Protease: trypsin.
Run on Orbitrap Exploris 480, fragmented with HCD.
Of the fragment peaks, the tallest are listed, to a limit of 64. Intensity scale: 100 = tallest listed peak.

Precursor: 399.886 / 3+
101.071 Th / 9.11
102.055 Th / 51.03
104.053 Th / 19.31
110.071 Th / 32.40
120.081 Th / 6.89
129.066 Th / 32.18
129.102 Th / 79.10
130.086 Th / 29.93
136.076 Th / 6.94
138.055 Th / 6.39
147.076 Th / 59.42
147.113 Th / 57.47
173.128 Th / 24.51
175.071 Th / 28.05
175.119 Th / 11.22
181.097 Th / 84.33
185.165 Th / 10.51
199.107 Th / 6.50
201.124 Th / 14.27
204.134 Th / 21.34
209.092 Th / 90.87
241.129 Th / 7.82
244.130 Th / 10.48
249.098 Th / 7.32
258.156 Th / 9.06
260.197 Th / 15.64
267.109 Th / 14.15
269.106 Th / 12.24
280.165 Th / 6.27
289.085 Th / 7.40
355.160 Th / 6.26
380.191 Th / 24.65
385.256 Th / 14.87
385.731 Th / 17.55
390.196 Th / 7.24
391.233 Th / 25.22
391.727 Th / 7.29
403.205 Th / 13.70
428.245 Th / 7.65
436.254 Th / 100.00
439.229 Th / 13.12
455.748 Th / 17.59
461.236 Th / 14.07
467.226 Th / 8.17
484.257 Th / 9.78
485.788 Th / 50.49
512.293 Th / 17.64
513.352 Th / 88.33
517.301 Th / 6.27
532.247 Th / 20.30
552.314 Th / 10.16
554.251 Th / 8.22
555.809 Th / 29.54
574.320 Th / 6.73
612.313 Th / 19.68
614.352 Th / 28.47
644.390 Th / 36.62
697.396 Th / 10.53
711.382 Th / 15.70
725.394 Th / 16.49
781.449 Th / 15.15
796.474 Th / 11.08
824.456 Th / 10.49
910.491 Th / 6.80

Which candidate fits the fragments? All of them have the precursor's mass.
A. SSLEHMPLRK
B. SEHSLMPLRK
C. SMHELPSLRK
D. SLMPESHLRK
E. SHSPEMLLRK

Answer A: SSLEHMPLRK.

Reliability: 99%
Assignments: 102.055 = E immonium; 104.053 = M immonium; 110.071 = H immonium; 129.102 = y1-H2O; 130.086 = y1-NH3; 147.076 = a2; 147.113 = y1; 175.071 = b2; 380.191 = int(LEH); 391.233 = y6 2+; 455.748 = y7 2+; 467.226 = int(SLEH); 512.293 = y8 2+; 513.352 = y4; 554.251 = b5; 555.809 = y9 2+; 644.390 = y5; 781.449 = y6; 910.491 = y7